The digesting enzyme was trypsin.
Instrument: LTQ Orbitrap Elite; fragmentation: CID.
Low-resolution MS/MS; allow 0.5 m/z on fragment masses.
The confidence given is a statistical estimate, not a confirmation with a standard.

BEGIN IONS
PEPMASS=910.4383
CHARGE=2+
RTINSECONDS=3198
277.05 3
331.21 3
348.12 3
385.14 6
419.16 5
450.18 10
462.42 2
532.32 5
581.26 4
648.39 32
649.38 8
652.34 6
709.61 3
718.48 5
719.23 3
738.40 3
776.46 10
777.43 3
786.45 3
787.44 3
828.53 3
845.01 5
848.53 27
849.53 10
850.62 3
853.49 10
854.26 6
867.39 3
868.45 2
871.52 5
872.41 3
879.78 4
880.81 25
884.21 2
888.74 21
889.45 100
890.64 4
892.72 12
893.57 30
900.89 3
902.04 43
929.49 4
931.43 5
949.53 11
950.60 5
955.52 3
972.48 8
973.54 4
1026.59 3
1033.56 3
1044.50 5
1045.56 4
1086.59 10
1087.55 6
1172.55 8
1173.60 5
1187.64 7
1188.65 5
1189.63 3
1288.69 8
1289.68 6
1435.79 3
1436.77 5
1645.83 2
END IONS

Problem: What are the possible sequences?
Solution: SWQEEDGVLQPAFASR (very high)

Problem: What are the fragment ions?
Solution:
385.14,b_3-NH3+
648.39,y_6+
649.38,y_6+ 13C
776.46,y_7+
777.43,y_7+ 13C
871.52,y_8-H2O+
889.45,y_8+
890.64,y_8+ 13C
931.43,b_8+
1026.59,b_9-H2O+
1044.50,b_9+
1172.55,b_10+
1173.60,b_10+ 13C
1645.83,b_15+

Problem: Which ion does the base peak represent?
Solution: The ion y_8+ gives the peak at m/z 889.45; it corresponds to the last 8 residues (LQPAFASR), charge 1+.

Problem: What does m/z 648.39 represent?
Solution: m/z: 648.39 | Ion: y_6+ | Description: the last 6 residues (PAFASR), charge 1+

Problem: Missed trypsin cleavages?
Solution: No, none.